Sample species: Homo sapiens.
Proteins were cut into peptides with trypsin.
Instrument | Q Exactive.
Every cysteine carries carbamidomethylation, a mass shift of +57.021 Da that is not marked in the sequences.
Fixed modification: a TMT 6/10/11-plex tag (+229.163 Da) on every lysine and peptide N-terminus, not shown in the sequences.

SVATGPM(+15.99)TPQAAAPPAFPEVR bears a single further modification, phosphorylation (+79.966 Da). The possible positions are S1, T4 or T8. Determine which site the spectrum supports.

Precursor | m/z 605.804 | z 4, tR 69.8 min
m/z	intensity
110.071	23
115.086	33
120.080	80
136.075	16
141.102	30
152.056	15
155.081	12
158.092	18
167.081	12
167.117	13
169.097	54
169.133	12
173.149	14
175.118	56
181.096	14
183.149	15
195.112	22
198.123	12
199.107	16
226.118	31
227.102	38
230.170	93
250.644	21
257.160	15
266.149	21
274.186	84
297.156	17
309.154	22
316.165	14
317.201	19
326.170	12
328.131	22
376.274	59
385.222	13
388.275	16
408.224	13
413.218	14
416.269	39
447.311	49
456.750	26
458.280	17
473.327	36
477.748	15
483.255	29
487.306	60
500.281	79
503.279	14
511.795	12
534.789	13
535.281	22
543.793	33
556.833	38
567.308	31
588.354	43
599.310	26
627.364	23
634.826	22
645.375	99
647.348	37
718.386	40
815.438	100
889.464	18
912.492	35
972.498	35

Modified at T8: SVATGPM(+15.99)T(+79.97)PQAAAPPAFPEVR. The ion evidence from b4 at 588.354, b5 at 645.375 and b7 at 889.464 matches a modified T8 and not a modification on T4. Placement on T8 fits b3 at 487.306, b4 at 588.354 and b5 at 645.375; placement on S1 does not.

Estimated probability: 0.99
Fragment matches: imm. F = 120.080; internal AP-CO = 141.102; internal GP = 155.081; y1-NH3 = 158.092; internal PP-CO = 167.117; internal AP = 169.097; y1 = 175.118; internal PP = 195.112; internal PQ-CO = 198.123; internal PE-CO = 199.107; internal PQ = 226.118; internal PE = 227.102; whole tag = 230.170; y4++ = 250.644; y2-NH3 = 257.160; internal APP = 266.149; y2 = 274.186; internal PQA = 297.156; internal PAF = 316.165; b1 = 317.201; internal PEV = 326.170; y3-H2O = 385.222; a2 = 388.275; y7++ = 408.224; internal PPAF = 413.218; b2 = 416.269; y8++ = 456.750; y4-NH3 = 483.255; b3 = 487.306; y4 = 500.281; b4 = 588.354; b5-H2O = 627.364; b5 = 645.375; y5 = 647.348; y6 = 718.386; y7 = 815.438; b7 = 889.464; y8 = 912.492; b8-H3PO4 = 972.498